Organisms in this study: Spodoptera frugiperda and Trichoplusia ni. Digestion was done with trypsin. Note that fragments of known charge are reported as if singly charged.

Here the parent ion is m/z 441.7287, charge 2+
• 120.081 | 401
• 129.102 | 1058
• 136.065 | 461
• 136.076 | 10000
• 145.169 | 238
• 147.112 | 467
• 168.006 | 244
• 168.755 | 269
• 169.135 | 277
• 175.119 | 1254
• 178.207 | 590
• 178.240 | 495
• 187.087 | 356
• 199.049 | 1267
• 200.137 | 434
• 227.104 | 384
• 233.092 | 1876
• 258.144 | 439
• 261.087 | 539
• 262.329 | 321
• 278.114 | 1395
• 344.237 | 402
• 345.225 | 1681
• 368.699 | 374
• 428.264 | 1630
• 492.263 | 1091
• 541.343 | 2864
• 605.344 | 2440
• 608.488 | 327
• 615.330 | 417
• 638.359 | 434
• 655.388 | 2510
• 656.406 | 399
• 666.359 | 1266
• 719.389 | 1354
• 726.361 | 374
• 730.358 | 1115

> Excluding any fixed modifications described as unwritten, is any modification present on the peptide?
Yes, as follows: oxidation on M4.

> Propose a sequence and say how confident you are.
1. YNLM(+15.99)AVR, probability 99%

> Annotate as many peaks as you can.
  136.076 imm(Y)
  175.119 y1
  261.087 b2-NH3
  278.114 b2
  345.225 y3
  428.264 y4-CH4SO
  492.263 y4
  541.343 y5-CH4SO
  605.344 y5
  655.388 y6-CH4SO
  719.389 y6